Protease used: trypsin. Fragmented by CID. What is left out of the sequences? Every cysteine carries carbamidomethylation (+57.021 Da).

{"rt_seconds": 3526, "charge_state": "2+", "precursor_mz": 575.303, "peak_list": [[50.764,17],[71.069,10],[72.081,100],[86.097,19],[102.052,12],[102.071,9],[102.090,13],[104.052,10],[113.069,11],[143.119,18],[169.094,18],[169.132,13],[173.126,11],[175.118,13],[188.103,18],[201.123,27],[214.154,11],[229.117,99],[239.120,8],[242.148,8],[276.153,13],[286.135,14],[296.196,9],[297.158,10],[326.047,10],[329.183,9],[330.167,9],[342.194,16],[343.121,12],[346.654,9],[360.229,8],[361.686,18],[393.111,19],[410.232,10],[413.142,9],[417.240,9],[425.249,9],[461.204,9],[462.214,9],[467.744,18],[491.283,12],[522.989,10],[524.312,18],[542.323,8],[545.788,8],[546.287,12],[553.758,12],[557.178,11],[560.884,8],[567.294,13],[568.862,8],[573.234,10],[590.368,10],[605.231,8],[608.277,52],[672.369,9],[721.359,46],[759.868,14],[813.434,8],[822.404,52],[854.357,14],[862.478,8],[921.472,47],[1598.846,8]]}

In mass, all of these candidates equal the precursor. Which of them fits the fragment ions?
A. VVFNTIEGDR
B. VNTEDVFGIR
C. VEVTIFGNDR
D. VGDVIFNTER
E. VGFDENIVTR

VEVTIFGNDR, listed as C.

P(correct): 90%
Ion assignments: 175.118 y1 | 461.204 y4 | 608.277 y5 | 721.359 y6 | 822.404 y7 | 921.472 y8 | 229.117 b2 | 201.123 a2 | 72.081 imm(V) | 86.097 imm(L/I)